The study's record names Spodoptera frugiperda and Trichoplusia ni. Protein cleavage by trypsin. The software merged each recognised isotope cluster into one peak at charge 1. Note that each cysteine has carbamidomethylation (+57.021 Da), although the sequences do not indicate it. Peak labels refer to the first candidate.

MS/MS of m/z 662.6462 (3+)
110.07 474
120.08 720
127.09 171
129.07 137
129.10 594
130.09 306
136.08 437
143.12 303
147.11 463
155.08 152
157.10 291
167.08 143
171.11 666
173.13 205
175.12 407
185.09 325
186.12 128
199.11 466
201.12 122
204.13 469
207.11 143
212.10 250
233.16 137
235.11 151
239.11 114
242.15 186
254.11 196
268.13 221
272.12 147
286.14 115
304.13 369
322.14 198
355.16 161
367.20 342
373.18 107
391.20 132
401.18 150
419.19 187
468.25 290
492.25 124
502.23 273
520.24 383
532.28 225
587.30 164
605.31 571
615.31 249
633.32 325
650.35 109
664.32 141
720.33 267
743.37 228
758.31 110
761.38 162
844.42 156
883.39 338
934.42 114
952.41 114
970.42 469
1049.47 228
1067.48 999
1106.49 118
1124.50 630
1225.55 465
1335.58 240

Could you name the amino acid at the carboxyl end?
K (lysine).

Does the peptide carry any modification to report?
Nope.

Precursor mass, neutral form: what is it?
Multiplying (m/z − 1.00728) by 3 gives a neutral mass of 1984.917 Da.

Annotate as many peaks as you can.
147.11 [y1 +K]; 204.13 [y2 +G]; 367.20 [y3 +Y]; 468.25 [y4 +T]; 605.31 [y5 +H]; 720.33 [y6 +D]; 883.39 [y7 +Y]; 970.42 [y8 +S]; 1067.48 [y9 +P]; 1124.50 [y10 +G]; 1225.55 [y11 +T]; 199.11 [b2 +TP]; 286.14 [b3 +S]; 520.24 [b5 +SF]; 633.32 [b6 +L]; 761.38 [b7 +Q]; 129.10 [y1-H2O]; 130.09 [y1-NH3]; 186.12 [y2-H2O]; 587.30 [y5-H2O]; 952.41 [y8-H2O]; 1049.47 [y9-H2O]; 1106.49 [y10-H2O]; 934.42 [y17-NH3(2+)]; 268.13 [b3-H2O]; 355.16 [b4-H2O]; 502.23 [b5-H2O]; 615.31 [b6-H2O]; 743.37 [b7-H2O]; 844.42 [b8-H2O]; 171.11 [a2]; 492.25 [a5]; 127.09 [GP-CO internal]; 155.08 [GP internal]; 157.10 [PS-CO internal]; 167.08 [PS-H2O internal]; 185.09 [PS internal]; 207.11 [SF-CO internal]; 235.11 [SF internal]; 239.11 [HT internal]; 242.15 [LQ internal]; 254.11 [PSS-H2O internal]; 272.12 [PSS internal]; 304.13 [SSF-H2O internal]; 322.14 [SSF internal]; 419.19 [PSSF internal]; 532.28 [PSSFL internal]; 110.07 [immonium H]; 120.08 [immonium F]; 136.08 [immonium Y]

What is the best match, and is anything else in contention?
TPSSFLQTGPSYDHTYGK [95%]

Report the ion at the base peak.
For m/z 1067.48, the assignment is y9: the last 9 residues (PSYDHTYGK), charge 1+.

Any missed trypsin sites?
It has none.

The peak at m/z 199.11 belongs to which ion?
m/z 199.11 = b2; the first 2 residues (TP), charge 1+.